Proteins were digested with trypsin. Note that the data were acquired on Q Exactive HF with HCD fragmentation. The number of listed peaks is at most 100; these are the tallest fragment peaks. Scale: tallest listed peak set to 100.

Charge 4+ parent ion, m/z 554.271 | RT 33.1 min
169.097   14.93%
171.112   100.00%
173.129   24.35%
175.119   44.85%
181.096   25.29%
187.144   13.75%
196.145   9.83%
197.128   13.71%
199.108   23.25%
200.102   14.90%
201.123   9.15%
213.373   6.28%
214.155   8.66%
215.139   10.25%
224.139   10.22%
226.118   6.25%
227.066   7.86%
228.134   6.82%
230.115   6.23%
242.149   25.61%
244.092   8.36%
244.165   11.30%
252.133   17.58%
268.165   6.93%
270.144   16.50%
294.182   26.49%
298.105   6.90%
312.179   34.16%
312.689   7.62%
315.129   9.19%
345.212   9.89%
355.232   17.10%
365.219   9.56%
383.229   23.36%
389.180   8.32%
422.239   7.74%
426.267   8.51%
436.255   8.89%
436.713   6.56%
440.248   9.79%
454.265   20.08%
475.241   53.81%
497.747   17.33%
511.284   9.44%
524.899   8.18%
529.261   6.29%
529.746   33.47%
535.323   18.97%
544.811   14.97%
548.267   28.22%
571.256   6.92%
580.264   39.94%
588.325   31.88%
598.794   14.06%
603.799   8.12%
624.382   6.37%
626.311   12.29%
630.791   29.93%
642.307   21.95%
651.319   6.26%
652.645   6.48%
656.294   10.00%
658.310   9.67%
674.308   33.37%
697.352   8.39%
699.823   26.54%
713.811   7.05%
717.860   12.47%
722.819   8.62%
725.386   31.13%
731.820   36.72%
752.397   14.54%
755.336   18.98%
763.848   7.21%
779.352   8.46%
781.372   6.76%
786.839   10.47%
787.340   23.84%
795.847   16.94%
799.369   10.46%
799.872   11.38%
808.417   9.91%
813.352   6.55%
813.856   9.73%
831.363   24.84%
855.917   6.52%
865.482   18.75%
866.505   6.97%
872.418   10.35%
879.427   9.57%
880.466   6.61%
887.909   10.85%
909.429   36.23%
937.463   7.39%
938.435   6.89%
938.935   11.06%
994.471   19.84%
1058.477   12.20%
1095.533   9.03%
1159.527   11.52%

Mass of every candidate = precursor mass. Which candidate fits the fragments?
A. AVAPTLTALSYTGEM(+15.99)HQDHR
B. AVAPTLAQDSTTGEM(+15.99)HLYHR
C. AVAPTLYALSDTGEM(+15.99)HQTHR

Option B: AVAPTLAQDSTTGEM(+15.99)HLYHR.

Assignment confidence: high, 99%
Marked peaks: internal-AP = 169.10, b2 = 171.11, y1 = 175.12, internal-PT-H2O = 181.10, internal-TL-CO = 187.14, internal-TL-H2O = 197.13, internal-PT = 199.11, internal-AQ = 200.10, a3 = 214.16, internal-TL = 215.14, b3-H2O = 224.14, b3 = 242.15, internal-QD = 244.09, internal-APT-H2O = 252.13, internal-VAP = 268.17, internal-APT = 270.14, y2 = 312.18, internal-AQD = 315.13, internal-APTL = 383.23, b5-H2O = 422.24, y6++ = 436.71, b5 = 440.25, y3 = 475.24, y8-CH4SO++ = 497.75, internal-PTLAQ = 511.28, y8++ = 529.75, b6-H2O = 535.32, y9-CH4SO++ = 548.27, y9-H2O++ = 571.26, y9++ = 580.26, y4 = 588.33, y10-CH4SO++ = 598.79, internal-PTLAQD = 626.31, y10++ = 630.79, y11-CH4SO++ = 642.31, y17+++ = 658.31, y11++ = 674.31, y12-CH4SO++ = 699.82, y12-H2O++ = 722.82, y5 = 725.39, y12++ = 731.82, y13-CH4SO++ = 763.85, y13-H2O++ = 786.84, y13-NH3++ = 787.34, y13++ = 795.85, y14-CH4SO++ = 799.37, y14-CH4SO++ isotope = 799.87, y6-CH4SO = 808.42, y14++ = 831.36, y15-CH4SO++ = 855.92, y6 = 872.42, y15++ = 887.91, b10-NH3 = 937.46, y16++ = 938.44, y16++ isotope = 938.94, y8 = 1058.48, y9-CH4SO = 1095.53, y9 = 1159.53